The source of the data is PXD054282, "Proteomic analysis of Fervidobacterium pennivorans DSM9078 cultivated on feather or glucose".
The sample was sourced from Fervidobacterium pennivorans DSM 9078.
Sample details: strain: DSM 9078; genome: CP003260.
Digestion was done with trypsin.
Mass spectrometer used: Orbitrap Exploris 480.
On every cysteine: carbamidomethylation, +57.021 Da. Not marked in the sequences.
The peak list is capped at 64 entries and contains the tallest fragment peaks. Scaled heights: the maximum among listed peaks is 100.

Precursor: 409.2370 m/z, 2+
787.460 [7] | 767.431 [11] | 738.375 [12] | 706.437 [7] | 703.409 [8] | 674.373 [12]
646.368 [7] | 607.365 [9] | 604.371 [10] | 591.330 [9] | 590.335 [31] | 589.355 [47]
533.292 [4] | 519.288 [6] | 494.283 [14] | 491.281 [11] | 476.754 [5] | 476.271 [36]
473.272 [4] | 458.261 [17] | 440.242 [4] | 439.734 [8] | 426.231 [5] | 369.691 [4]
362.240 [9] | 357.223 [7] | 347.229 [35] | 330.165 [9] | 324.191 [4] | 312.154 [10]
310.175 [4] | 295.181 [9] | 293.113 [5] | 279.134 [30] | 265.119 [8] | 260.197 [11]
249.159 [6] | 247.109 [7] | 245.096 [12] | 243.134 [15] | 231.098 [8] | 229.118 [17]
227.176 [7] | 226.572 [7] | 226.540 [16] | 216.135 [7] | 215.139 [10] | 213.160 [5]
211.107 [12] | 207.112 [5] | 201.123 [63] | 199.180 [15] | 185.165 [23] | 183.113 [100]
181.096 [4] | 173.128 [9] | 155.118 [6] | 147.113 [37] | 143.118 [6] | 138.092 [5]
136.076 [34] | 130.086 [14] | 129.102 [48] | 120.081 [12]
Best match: EVLESLK
Conf.: 0.98
PTMs: none
Chemical formula: C36H64N8O13
Calculated monoisotopic mass: 816.4593 Da
Backbone bonds with an ion: 5 of 6
Protein: DNA mismatch repair protein MutL (Ferpe_1971, H9UES6)
Observed mass: 816.459 Da
Stretches of unproven order: E1-V2
Fragment assignments:
787.460 [7] ? | 767.431 [11] ? | 738.375 [12] ? | 706.437 [7] ? | 703.409 [8] ? | 674.373 [12] ?
646.368 [7] ? | 607.365 [9] ? | 604.371 [10] ? | 591.330 [9] ? | 590.335 [31] ? | 589.355 [47] y5
533.292 [4] ? | 519.288 [6] ? | 494.283 [14] ? | 491.281 [11] ? | 476.754 [5] ? | 476.271 [36] y4
473.272 [4] ? | 458.261 [17] y4-H2O | 440.242 [4] ? | 439.734 [8] ? | 426.231 [5] ? | 369.691 [4] ?
362.240 [9] ? | 357.223 [7] ? | 347.229 [35] y3 | 330.165 [9] internal LES | 324.191 [4] b3-H2O | 312.154 [10] internal LES-H2O
310.175 [4] ? | 295.181 [9] y5^2 | 293.113 [5] ? | 279.134 [30] ? | 265.119 [8] ? | 260.197 [11] y2
249.159 [6] ? | 247.109 [7] ? | 245.096 [12] ? | 243.134 [15] ? | 231.098 [8] ? | 229.118 [17] b2
227.176 [7] ? | 226.572 [7] ? | 226.540 [16] ? | 216.135 [7] ? | 215.139 [10] ? | 213.160 [5] ?
211.107 [12] b2-H2O | 207.112 [5] ? | 201.123 [63] a2 | 199.180 [15] ? | 185.165 [23] ? | 183.113 [100] ?
181.096 [4] ? | 173.128 [9] ? | 155.118 [6] ? | 147.113 [37] y1 | 143.118 [6] ? | 138.092 [5] ?
136.076 [34] ? | 130.086 [14] y1-NH3 | 129.102 [48] y1-H2O | 120.081 [12] ?